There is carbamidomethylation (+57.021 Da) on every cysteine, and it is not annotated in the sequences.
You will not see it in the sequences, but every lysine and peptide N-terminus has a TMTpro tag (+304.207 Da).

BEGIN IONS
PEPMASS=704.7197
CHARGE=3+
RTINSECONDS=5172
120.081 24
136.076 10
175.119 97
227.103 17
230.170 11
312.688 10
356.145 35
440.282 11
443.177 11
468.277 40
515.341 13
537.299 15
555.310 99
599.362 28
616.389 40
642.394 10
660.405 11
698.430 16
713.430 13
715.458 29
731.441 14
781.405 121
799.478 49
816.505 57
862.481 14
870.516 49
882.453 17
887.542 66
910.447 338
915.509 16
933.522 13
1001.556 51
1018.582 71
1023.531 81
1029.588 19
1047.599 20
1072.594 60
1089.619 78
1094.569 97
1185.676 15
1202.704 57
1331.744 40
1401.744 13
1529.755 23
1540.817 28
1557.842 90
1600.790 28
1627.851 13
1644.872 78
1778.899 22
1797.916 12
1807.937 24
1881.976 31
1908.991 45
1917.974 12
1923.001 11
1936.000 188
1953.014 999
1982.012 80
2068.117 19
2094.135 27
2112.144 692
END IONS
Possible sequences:
1. YSPEEIAMATVTALRR, probability 0.99
Theoretical neutral mass: 2111.1370 Da; Matched intensity: 60%; Backbone bonds with an ion: 12 of 15; From protein: Fructose-bisphosphate aldolase C (Aldoc, P09117); Residues: 244-259; Protein's organism: Rattus norvegicus; Order not shown by the fragments: P3-E4, A13-R15
Annotated peaks: 175.119 -> y1, 515.341 -> y4, 616.389 -> y5, 715.458 -> y6, 816.505 -> y7, 887.542 -> y8, 1018.582 -> y9, 1089.619 -> y10, 1202.704 -> y11, 1331.744 -> y12, 1557.842 -> y14, 1644.872 -> y15, 468.277 -> b1, 555.310 -> b2, 781.405 -> b4, 910.447 -> b5, 1023.531 -> b6, 1094.569 -> b7, 599.362 -> y5-NH3, 698.430 -> y6-NH3, 799.478 -> y7-NH3, 870.516 -> y8-NH3, 1001.556 -> y9-NH3, 1072.594 -> y10-NH3, 1185.676 -> y11-NH3, 1540.817 -> y14-NH3, 1627.851 -> y15-NH3, 537.299 -> b2-H2O, 440.282 -> a1, 882.453 -> a5, 2112.144 -> precursor, 227.103 -> int(PE), 356.145 -> int(PEE), 443.177 -> int(SPEE), 136.076 -> Imm-Y

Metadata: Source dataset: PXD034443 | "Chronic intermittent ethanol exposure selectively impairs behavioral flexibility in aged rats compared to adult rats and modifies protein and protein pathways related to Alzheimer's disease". Origin (species): Rattus norvegicus. Digestion protease: trypsin. The instrument in this experiment was Q Exactive HF.